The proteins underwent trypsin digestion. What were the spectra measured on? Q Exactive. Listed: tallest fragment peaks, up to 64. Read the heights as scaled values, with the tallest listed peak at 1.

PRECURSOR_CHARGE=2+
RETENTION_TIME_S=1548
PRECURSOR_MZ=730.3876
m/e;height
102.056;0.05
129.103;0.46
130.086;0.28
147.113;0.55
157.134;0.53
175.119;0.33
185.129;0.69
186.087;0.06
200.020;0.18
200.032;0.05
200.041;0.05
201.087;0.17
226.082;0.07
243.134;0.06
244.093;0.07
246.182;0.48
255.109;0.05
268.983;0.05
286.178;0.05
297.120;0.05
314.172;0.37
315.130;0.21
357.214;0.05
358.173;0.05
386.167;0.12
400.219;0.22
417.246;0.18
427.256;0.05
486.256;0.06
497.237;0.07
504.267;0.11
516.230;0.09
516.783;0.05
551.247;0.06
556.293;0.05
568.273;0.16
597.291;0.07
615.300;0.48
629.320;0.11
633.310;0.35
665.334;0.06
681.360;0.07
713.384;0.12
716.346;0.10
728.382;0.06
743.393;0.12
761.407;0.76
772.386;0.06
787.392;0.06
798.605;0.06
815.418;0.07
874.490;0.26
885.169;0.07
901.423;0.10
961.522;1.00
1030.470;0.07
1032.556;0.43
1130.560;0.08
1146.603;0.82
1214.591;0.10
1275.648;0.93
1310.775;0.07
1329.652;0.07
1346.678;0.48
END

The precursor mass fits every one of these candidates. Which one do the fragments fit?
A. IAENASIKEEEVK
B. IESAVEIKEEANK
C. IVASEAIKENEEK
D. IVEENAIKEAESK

A

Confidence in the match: 0.99
Peak labels:
mz,ion
102.056,imm. E
129.103,y1-H2O
130.086,y1-NH3
147.113,y1
157.134,a2
185.129,b2
186.087,internal NA
201.087,internal AE
226.082,internal EN-H2O
244.093,internal EN
246.182,y2
286.178,a3
297.120,internal AEN-H2O
314.172,b3
315.130,internal AEN
357.214,y3-H2O
386.167,internal AENA
486.256,y4-H2O
504.267,y4
516.230,internal KEEE
516.783,y9++
568.273,b6-H2O
615.300,y5-H2O
629.320,y11-H2O++
633.310,y5
665.334,y12-NH3++
681.360,b7-H2O
743.393,y6-H2O
761.407,y6
874.490,y7
961.522,y8
1032.556,y9
1146.603,y10
1214.591,b11
1275.648,y11
1329.652,y12-NH3
1346.678,y12